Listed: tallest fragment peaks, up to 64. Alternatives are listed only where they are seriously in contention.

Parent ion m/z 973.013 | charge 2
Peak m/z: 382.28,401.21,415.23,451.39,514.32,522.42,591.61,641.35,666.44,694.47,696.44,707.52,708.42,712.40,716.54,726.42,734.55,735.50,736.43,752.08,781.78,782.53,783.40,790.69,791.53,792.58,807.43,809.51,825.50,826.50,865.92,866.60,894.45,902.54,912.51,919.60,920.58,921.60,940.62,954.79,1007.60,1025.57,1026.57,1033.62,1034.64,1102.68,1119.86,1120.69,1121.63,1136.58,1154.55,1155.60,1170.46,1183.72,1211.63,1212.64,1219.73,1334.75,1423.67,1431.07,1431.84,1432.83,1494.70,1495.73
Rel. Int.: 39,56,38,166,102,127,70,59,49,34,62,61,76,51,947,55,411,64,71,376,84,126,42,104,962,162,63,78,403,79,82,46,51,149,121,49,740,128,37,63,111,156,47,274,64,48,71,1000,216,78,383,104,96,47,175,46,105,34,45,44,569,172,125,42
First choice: VDIDAPDVSIEGPDAK(tmtpro)
Confidence in the match: very high
Modified residues: a TMTpro tag on K16
Molecular formula: C78[13C]7H138N18[15N]2O31
Calculated monoisotopic mass: 1944.0012 Da
Source protein: Neuroblast differentiation-associated protein AHNAK (AHNAK, Q09666)
Organism: Homo sapiens
Measured neutral mass: 1944.011 Da
Order not shown by the fragments: V1-D2, P13-D14
Peak identities:
415.23,a4
451.39,y1
514.32,b5
522.42,y2
708.42,b7-H2O
716.54,y11²⁺
726.42,b7
734.55,y4
735.50,y4+i
752.08,y12²⁺
791.53,y5
792.58,y5+i
807.43,b8-H2O
809.51,y13²⁺
825.50,b8
826.50,b8+i
865.92,y14²⁺
894.45,b9-H2O
902.54,y6-H2O
912.51,b9
920.58,y6
921.60,y6+i
1007.60,b10-H2O
1025.57,b10
1026.57,b10+i
1033.62,y7
1034.64,y7+i
1102.68,y8-H2O
1120.69,y8
1121.63,y8+i
1136.58,b11-H2O
1154.55,b11
1155.60,b11+i
1183.72,a12
1211.63,b12
1212.64,b12+i
1219.73,y9
1334.75,y10
1423.67,b14
1431.84,y11
1432.83,y11+i
1494.70,b15
1495.73,b15+i

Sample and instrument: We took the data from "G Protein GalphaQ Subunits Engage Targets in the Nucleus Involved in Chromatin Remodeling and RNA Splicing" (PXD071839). This one is from Homo sapiens. The sample: strain: HEK293A; material: cells; extract: streptavidin pulldown of biotinylated proteins; multiplexed conditions: Galphaq(Q209L)-TurboID, Galphaq(wild type)-TurboID, TurboID-CaaX control. Digestion protease: trypsin. For these measurements the instrument was Orbitrap Fusion and fragmentation was done by CID. Expect fragment mass errors of up to 0.5 m/z.